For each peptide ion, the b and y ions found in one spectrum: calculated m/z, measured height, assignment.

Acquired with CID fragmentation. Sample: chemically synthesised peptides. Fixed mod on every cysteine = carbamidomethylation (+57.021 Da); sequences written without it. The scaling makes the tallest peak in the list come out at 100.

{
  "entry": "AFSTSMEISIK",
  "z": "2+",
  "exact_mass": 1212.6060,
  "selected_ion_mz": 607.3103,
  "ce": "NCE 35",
  "peaks": [[219.11, 15.0, "b(2)"], [260.20, 3.0, "y(2)"], [306.14, 7.0, "b(3)"], [347.23, 19.0, "y(3)"], [407.19, 2.0, "b(4)"], [460.31, 10.0, "y(4)"], [494.22, 8.0, "b(5)"], [498.26, 8.0, "y(9)++"], [571.79, 6.0, "y(10)++"], [589.36, 100.0, "y(5)"], [625.27, 2.0, "b(6)"], [720.40, 23.0, "y(6)"], [754.31, 4.0, "b(7)"], [807.43, 28.0, "y(7)"], [867.39, 11.0, "b(8)"], [908.48, 21.0, "y(8)"], [954.42, 3.0, "b(9)"], [995.51, 84.0, "y(9)"], [1067.51, 2.0, "b(10)"]]
}

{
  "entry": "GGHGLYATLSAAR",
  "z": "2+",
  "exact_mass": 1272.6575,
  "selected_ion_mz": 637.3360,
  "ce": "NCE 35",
  "peaks": [[246.16, 2.0, "y(2)"], [252.11, 9.0, "b(3)"], [309.13, 14.0, "b(4)"], [309.68, 2.0, "y(6)++"], [317.19, 5.0, "y(3)"], [404.23, 19.0, "y(4)"], [422.21, 40.0, "b(5)"], [426.73, 1.0, "y(8)++"], [435.73, 1.0, "b(9)++"], [479.24, 1.0, "b(10)++"], [483.27, 2.0, "y(9)++"], [511.79, 2.0, "y(10)++"], [514.76, 4.0, "b(11)++"], [517.31, 12.0, "y(5)"], [550.28, 4.0, "b(12)++"], [580.31, 75.0, "y(11)++"], [585.28, 30.0, "b(6)"], [608.83, 19.0, "y(12)++"], [618.36, 32.0, "y(6)"], [656.32, 13.0, "b(7)"], [689.39, 56.0, "y(7)"], [757.36, 9.0, "b(8)"], [852.46, 100.0, "y(8)"], [870.45, 11.0, "b(9)"], [957.48, 6.0, "b(10)"], [965.54, 25.0, "y(9)"], [1022.56, 69.0, "y(10)"], [1028.52, 3.0, "b(11)"], [1099.55, 8.0, "b(12)"]]
}

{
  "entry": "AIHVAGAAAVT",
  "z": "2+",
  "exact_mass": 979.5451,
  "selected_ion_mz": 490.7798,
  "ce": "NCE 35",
  "peaks": [[219.13, 3.0, "y(2)"], [381.72, 15.0, "b(9)++"], [431.25, 100.0, "b(10)++"], [432.25, 2.0, "y(5)"], [620.35, 2.0, "b(7)"], [691.39, 3.0, "b(8)"], [762.43, 27.0, "b(9)"], [861.49, 10.0, "b(10)"]]
}

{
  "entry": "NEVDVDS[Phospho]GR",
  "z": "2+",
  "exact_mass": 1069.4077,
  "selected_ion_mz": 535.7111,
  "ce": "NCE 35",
  "peaks": [[175.12, 4.0, "y(1)"], [232.14, 4.0, "y(2)"], [244.09, 59.0, "b(2)"], [307.12, 1.0, "y(5)++"], [343.16, 59.0, "b(3)"], [364.63, 2.0, "y(6)++"], [399.14, 10.0, "y(3)"], [414.17, 4.0, "y(7)++"], [458.19, 15.0, "b(4)"], [478.69, 36.0, "y(8)++"], [514.17, 60.0, "y(4)"], [557.26, 11.0, "b(5)"], [613.23, 20.0, "y(5)"], [672.28, 6.0, "b(6)"], [728.26, 100.0, "y(6)"], [827.33, 98.0, "y(7)"], [839.28, 2.0, "b(7)"], [896.30, 3.0, "b(8)"], [956.37, 1.0, "y(8)"]]
}

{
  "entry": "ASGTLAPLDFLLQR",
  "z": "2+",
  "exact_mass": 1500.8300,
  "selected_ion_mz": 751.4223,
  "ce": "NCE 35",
  "peaks": [[303.18, 2.0, "y(2)"], [416.26, 4.0, "y(3)"], [430.23, 5.0, "b(5)"], [501.27, 16.0, "b(6)"], [529.35, 3.0, "y(4)"], [536.81, 1.0, "y(9)++"], [672.39, 3.0, "y(12)++"], [676.41, 5.0, "y(5)"], [711.40, 2.0, "b(8)"], [715.90, 1.0, "y(13)++"], [791.44, 3.0, "y(6)"], [826.43, 2.0, "b(9)"], [904.53, 1.0, "y(7)"], [973.50, 1.0, "b(10)"], [1001.58, 100.0, "y(8)"], [1072.61, 28.0, "y(9)"], [1086.58, 2.0, "b(11)"], [1185.70, 5.0, "y(10)"], [1199.67, 1.0, "b(12)"], [1327.73, 1.0, "b(13)"]]
}

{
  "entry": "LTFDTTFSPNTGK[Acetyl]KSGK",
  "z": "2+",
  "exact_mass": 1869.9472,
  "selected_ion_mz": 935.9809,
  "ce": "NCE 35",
  "peaks": [[291.17, 1.0, "y(3)"], [419.26, 9.0, "y(4)"], [431.24, 5.0, "y(8)++"], [477.23, 8.0, "b(4)"], [479.77, 5.0, "y(9)++"], [523.29, 2.0, "y(10)++"], [578.28, 5.0, "b(5)"], [589.37, 4.0, "y(5)"], [596.82, 3.0, "y(11)++"], [646.39, 13.0, "y(6)"], [647.34, 8.0, "y(12)++"], [679.33, 5.0, "b(6)"], [697.87, 39.0, "y(13)++"], [747.44, 15.0, "y(7)"], [755.38, 16.0, "y(14)++"], [790.90, 2.0, "b(14)++"], [826.40, 8.0, "b(7)"], [828.92, 26.0, "y(15)++"], [834.42, 2.0, "b(15)++"], [861.48, 9.0, "y(8)"], [862.93, 4.0, "b(16)++"], [879.44, 18.0, "y(16)++"], [913.43, 19.0, "b(8)"], [958.53, 100.0, "y(9)"], [1010.48, 3.0, "b(9)"], [1045.56, 88.0, "y(10)"], [1124.53, 2.0, "b(10)"], [1192.63, 39.0, "y(11)"], [1282.59, 4.0, "b(12)"], [1293.68, 25.0, "y(12)"], [1394.73, 21.0, "y(13)"], [1452.70, 3.0, "b(13)"], [1509.75, 2.0, "y(14)"], [1580.80, 1.0, "b(14)"], [1656.82, 3.0, "y(15)"], [1667.83, 4.0, "b(15)"], [1724.85, 2.0, "b(16)"]]
}

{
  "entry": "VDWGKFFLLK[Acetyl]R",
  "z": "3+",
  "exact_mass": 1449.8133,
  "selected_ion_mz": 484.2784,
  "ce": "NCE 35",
  "peaks": [[175.12, 2.0, "y(1)"], [215.10, 13.0, "b(2)"], [286.20, 5.0, "y(4)++"], [293.65, 2.0, "b(5)++"], [345.22, 12.0, "y(2)"], [359.73, 2.0, "y(5)++"], [367.19, 2.0, "b(6)++"], [401.18, 4.0, "b(3)"], [433.27, 2.0, "y(6)++"], [440.72, 5.0, "b(7)++"], [458.31, 21.0, "y(3)"], [497.26, 5.0, "b(8)++"], [525.83, 16.0, "y(8)++"], [553.81, 2.0, "b(9)++"], [571.39, 10.0, "y(4)"], [618.87, 100.0, "y(9)++"], [638.86, 4.0, "b(10)++"], [676.38, 20.0, "y(10)++"], [718.46, 1.0, "y(5)"], [880.44, 4.0, "b(7)"], [993.62, 2.0, "y(7)"]]
}